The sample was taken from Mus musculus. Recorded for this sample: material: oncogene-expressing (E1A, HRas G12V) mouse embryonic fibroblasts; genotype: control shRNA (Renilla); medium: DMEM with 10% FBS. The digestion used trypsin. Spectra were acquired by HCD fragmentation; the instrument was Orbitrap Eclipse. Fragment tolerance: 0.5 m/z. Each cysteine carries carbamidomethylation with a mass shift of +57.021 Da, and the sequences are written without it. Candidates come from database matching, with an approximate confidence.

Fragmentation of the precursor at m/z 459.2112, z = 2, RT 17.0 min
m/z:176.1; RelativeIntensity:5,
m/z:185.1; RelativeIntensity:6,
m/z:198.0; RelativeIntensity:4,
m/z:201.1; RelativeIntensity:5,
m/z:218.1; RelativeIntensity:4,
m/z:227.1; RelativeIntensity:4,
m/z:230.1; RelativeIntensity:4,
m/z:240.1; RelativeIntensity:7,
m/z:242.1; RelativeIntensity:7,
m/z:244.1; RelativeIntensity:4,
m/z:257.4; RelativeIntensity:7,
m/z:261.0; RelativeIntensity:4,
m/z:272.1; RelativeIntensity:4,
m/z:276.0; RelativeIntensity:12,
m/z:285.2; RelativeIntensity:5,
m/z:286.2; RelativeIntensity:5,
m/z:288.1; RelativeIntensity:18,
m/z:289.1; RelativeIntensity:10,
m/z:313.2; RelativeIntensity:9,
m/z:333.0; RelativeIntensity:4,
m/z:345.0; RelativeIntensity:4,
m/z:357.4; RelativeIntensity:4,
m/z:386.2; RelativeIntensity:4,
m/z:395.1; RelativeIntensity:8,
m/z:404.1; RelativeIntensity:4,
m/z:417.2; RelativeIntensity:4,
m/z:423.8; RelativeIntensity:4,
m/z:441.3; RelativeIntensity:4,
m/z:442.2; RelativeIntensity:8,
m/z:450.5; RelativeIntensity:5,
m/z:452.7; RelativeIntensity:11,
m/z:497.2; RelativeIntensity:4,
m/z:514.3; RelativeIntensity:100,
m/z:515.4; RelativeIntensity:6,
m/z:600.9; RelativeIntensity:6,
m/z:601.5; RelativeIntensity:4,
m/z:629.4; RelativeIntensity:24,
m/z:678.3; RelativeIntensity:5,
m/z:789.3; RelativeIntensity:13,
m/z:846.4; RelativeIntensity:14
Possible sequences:
1) AGCDPELR | 99%
Matched intensity: 57% | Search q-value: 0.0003 | Taxon: Mus musculus | Order taken from the database: L7-R8
Identified fragments: a3 (261.0) | y2 (288.1) | b3 (289.1) | b4-H2O (386.2) | b4 (404.1) | y3 (417.2) | y7^2 (423.8) | y4-NH3 (497.2) | y4 (514.3) | y4 iso1 (515.4) | y5 (629.4) | y6 (789.3) | y7 (846.4)